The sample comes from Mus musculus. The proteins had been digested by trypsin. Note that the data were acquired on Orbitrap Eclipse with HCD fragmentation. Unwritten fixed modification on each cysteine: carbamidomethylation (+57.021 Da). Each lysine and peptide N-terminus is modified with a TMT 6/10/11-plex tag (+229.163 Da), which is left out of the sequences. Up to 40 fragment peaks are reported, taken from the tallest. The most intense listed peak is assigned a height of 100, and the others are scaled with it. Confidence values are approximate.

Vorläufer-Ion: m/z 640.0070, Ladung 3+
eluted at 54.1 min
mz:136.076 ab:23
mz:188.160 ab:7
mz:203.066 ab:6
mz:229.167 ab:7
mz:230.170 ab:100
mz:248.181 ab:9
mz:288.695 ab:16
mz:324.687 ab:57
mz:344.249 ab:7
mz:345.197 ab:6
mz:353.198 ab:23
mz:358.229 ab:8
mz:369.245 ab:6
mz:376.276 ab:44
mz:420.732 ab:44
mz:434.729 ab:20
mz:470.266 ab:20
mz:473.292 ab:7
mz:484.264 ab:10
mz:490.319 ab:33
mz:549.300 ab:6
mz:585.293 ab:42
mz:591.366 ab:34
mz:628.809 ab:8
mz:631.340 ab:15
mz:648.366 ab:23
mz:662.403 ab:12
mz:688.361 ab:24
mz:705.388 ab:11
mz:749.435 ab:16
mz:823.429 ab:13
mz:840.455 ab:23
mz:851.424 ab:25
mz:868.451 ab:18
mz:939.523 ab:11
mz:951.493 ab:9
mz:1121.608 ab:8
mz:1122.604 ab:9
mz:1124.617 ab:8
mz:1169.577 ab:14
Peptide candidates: {"RFDGYVSDSATNK": "near certain"}
Monoisotopic mass: 1916.9998 Da | Mass error: -0.3 ppm | Bond coverage: 9 of 12 | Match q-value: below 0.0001 | Precursor neutral mass: 1916.999 Da | Order taken from the database: R1-D3, S7-D8
Labelled peaks: 230.170 is intact tag | 324.687 is b3^2 | 376.276 is y1 | 585.293 is b8^2 | 591.366 is y3 | 490.319 is y2 | 851.424 is b5-NH3 | 688.361 is b4-NH3 | 840.455 is a5 | 136.076 is immonium Y | 353.198 is b4^2 | 648.366 is b3 | 434.729 is b5^2 | 868.451 is b5 | 749.435 is y5 | 631.340 is b3-NH3 | 1169.577 is b8 | 662.403 is y4 | 705.388 is b4 | 484.264 is b6^2 | 951.493 is y7 | 628.809 is b9^2 | 473.292 is y2-NH3 | 203.066 is SD internal